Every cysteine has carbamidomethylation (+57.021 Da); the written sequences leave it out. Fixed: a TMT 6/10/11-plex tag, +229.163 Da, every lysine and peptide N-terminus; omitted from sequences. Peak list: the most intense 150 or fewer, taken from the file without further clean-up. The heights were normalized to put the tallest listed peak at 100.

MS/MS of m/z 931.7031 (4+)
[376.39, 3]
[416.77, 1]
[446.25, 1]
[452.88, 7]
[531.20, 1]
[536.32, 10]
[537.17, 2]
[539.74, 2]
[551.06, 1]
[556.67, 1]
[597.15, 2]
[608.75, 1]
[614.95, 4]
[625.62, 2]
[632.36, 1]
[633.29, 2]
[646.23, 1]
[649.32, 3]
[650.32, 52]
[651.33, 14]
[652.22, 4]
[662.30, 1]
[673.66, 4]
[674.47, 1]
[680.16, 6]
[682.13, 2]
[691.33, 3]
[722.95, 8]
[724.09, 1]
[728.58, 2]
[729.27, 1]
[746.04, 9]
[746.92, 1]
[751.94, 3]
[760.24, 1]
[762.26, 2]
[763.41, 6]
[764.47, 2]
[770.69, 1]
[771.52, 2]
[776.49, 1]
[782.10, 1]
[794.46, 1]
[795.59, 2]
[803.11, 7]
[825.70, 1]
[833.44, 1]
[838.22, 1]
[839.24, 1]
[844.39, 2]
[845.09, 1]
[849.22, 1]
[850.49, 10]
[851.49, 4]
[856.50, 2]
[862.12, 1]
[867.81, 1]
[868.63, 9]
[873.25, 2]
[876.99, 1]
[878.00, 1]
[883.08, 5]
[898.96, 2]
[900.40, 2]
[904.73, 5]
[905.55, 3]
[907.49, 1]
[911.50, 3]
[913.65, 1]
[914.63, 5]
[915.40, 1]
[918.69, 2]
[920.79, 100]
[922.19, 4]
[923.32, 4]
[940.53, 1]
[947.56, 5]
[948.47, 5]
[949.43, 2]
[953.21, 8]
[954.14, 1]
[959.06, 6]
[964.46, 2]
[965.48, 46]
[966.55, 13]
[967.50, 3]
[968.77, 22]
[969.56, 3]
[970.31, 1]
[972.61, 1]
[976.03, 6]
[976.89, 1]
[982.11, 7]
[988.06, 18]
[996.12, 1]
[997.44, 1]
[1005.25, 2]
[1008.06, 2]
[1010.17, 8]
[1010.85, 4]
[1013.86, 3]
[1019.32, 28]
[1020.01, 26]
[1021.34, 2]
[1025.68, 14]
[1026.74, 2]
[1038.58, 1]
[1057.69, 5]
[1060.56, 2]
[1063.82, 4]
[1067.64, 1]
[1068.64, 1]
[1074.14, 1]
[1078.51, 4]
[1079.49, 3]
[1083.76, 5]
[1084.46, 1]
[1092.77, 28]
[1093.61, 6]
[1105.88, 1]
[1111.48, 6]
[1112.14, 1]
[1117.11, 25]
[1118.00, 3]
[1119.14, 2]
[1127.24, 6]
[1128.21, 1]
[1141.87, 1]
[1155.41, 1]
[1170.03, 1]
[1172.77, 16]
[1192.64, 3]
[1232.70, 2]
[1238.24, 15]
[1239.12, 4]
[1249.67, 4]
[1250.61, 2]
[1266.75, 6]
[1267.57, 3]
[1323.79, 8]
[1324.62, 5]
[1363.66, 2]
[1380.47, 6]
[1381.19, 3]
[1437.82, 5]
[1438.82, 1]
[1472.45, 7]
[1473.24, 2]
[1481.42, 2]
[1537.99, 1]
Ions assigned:
m/z 376.39: y1 +K
m/z 536.32: y2 +C
m/z 650.32: y3 +N
m/z 763.41: y4 +I
m/z 850.49: y5 +S
m/z 965.48: y6 +D
m/z 1078.51: y7 +I
m/z 1192.64: y8 +N
m/z 1249.67: y9 +G
m/z 904.73: b4
m/z 746.04: b9²⁺
m/z 868.63: b11²⁺ +NM
m/z 968.77: b13²⁺ +EA
m/z 1019.32: b14²⁺ +T
m/z 1092.77: b15²⁺ +F
m/z 1172.77: b16²⁺ +C
m/z 1238.24: b17²⁺ +M
m/z 1266.75: b18²⁺ +G
m/z 1323.79: b19²⁺ +N
m/z 1437.82: b21²⁺ +ID
m/z 1481.42: b22²⁺ +S
m/z 947.56: y6-H2O
m/z 1010.17: b14-H2O²⁺
m/z 537.17: y2+i
m/z 651.33: y3+i
m/z 764.47: y4+i
m/z 851.49: y5+i
m/z 905.55: b4+i
m/z 966.55: y6+i
m/z 1079.49: y7+i
m/z 1250.61: y9+i
Match: TDTKPVQMMNMEATFCMGNIDSINCK, probability 99%
Modifications: only the fixed ones
Formula: C147[13C]12H262N37[15N]3O49S6
Calculated monoisotopic mass: 3722.7877 Da
Error: -1.2 ppm
Backbone bonds with an ion: 16 of 25
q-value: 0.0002
Observed mass: 3722.783 Da

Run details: Species sampled: Homo sapiens. Experimental condition: fraction: 17. Proteins were digested with trypsin. Spectra were recorded on Orbitrap Fusion Lumos using CID fragmentation. Expect fragment mass errors of up to 0.5 m/z.